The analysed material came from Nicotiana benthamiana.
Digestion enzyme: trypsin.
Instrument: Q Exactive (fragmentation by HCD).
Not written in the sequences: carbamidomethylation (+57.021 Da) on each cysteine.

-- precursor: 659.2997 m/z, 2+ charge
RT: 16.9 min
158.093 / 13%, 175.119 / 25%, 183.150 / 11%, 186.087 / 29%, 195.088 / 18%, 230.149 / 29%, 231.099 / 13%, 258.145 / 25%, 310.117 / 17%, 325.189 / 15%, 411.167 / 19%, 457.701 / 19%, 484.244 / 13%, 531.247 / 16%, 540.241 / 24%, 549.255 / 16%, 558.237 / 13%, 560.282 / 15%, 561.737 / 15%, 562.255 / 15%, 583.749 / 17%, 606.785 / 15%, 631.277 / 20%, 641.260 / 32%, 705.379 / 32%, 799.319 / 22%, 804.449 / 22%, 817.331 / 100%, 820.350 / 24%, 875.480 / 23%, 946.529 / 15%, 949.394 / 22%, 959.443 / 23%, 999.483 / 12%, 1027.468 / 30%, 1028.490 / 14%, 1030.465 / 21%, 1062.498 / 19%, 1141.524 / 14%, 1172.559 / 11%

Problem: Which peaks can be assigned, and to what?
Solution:
m/z 631.277: b5
m/z 817.331: b7
m/z 457.701: b8++
m/z 1027.468: b9
m/z 1141.524: b10
m/z 606.785: b11++
m/z 484.244: y5-NH3
m/z 562.255: b10-H2O++
m/z 999.483: a9
m/z 325.189: PLN internal

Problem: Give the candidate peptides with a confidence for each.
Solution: ERDTEADPLNAS, probability 99%

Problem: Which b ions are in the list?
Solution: b5, b7, b8, b9, b10 and b11.

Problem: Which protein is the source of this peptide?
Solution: Molybdate-anion transporter (LOC104242745, A0A1U7XZ10, Nicotiana sylvestris), residues 451 to 462.

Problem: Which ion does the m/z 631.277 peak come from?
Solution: That's b5 at m/z 631.277, in other words the first 5 residues (ERDTE), charge 1+.

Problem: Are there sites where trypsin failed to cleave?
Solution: The sequence shows 1: after R2.